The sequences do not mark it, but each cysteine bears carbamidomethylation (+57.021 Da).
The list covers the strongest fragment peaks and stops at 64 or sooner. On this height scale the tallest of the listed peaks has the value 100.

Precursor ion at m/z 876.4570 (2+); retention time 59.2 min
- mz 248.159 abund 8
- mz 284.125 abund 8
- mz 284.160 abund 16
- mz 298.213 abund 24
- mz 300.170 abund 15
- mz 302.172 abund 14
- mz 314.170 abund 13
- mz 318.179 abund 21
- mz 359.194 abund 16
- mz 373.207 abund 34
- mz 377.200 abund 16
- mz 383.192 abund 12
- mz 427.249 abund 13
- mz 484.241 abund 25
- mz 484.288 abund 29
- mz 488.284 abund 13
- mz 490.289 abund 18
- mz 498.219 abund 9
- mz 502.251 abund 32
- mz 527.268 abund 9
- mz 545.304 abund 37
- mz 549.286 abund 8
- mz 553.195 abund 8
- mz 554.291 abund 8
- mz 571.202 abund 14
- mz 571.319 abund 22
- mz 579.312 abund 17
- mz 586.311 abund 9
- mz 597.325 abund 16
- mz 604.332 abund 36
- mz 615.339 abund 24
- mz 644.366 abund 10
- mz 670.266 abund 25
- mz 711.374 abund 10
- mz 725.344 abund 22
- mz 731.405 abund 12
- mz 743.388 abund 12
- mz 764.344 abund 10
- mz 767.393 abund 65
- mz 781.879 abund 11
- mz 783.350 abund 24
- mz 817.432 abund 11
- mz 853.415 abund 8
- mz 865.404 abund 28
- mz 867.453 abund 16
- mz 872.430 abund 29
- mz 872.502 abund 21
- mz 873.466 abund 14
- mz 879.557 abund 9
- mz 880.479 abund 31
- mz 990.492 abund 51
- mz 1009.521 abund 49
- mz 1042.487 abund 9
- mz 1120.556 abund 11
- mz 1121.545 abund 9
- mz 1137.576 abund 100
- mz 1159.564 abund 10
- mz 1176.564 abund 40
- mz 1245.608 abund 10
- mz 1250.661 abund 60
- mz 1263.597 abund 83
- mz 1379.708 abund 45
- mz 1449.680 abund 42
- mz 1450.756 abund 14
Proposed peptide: STLAELQEIYNLETK
Est. probability: 99%
Error: +0.3 ppm | Matched intensity: 50% | Backbone bonds with an ion: 11 of 14 | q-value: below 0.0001 | Order not fixed by the main ion series: S1-L3, T14-K15
Assignments:
248.159	y2
284.160	b3-H2O
302.172	b3
314.170	int LAE
359.194	y3-H2O
373.207	b4
377.200	y3
484.241	b5-H2O
490.289	y4
502.251	b5
586.311	y5-H2O
597.325	b6-H2O
604.332	y5
615.339	b6
743.388	b7
767.393	y6
867.453	precursor-H2O^2
872.430	b8
880.479	y7
1009.521	y8
1120.556	y9-NH3
1137.576	y9
1245.608	b11-NH3
1250.661	y10
1379.708	y11
1450.756	y12

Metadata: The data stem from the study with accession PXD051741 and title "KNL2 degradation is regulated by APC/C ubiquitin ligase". Derived from Arabidopsis thaliana. Experimental condition: extract: IgG bead affinity purification, in-gel tryptic digest. Digestion was done with trypsin. The peptides were measured on maXis.